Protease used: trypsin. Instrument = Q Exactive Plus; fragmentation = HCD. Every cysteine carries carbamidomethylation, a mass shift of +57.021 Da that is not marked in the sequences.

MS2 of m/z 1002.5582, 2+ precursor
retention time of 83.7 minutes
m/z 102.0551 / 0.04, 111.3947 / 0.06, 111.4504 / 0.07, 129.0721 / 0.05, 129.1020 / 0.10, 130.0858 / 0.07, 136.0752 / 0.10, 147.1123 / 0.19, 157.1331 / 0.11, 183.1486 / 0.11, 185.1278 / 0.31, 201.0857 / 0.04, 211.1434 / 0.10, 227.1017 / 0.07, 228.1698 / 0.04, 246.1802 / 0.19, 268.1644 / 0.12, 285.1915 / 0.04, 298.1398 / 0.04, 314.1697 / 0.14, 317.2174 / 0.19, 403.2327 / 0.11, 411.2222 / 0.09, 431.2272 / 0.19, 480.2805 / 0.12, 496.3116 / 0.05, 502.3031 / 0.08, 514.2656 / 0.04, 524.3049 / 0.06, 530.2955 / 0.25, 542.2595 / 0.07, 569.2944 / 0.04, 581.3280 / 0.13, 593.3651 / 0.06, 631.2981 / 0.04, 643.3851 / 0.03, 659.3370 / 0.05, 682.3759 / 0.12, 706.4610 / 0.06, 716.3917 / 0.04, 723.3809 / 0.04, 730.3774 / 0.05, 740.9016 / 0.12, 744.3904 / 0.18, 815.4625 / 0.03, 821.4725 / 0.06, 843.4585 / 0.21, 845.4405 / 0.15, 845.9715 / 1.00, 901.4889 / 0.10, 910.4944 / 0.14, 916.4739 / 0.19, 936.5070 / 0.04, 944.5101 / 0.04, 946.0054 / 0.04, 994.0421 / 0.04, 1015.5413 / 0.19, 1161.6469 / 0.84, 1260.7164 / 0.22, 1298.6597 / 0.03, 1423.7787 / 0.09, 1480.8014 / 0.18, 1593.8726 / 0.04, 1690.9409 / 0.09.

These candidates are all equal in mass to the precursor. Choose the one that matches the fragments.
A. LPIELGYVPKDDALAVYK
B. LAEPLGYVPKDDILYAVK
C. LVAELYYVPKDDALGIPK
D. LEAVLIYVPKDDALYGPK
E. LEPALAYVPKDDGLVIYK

The answer is B. Looking at matched b and y ions, we get 5 for A, 25 for B, 2 for C, 5 for D and 7 for E.

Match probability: 99%
What each peak is: 102.0551 -> E immonium, 129.1020 -> y1-18, 130.0858 -> y1-17, 136.0752 -> Y immonium, 147.1123 -> y1, 157.1331 -> a2, 183.1486 -> int PL-28, 185.1278 -> b2, 201.0857 -> int AE, 211.1434 -> int PL, 227.1017 -> int EP, 228.1698 -> y2-18, 246.1802 -> y2, 268.1644 -> int PLG, 298.1398 -> int AEP, 314.1697 -> b3, 317.2174 -> y3, 411.2222 -> b4, 431.2272 -> int PLGY, 480.2805 -> y4, 496.3116 -> a5, 524.3049 -> b5, 530.2955 -> int PLGYV, 569.2944 -> int PKDDI, 581.3280 -> b6, 593.3651 -> y5, 682.3759 -> int PKDDIL, 716.3917 -> a7, 740.9016 -> y13^2, 744.3904 -> b7, 815.4625 -> a8, 821.4725 -> y7, 843.4585 -> b8, 845.9715 -> y15^2, 901.4889 -> y16-18^2, 910.4944 -> y16^2, 936.5070 -> y8, 946.0054 -> y17^2, 994.0421 -> precursor-17^2, 1161.6469 -> y10, 1260.7164 -> y11, 1298.6597 -> b12, 1423.7787 -> y12, 1480.8014 -> y13, 1593.8726 -> y14, 1690.9409 -> y15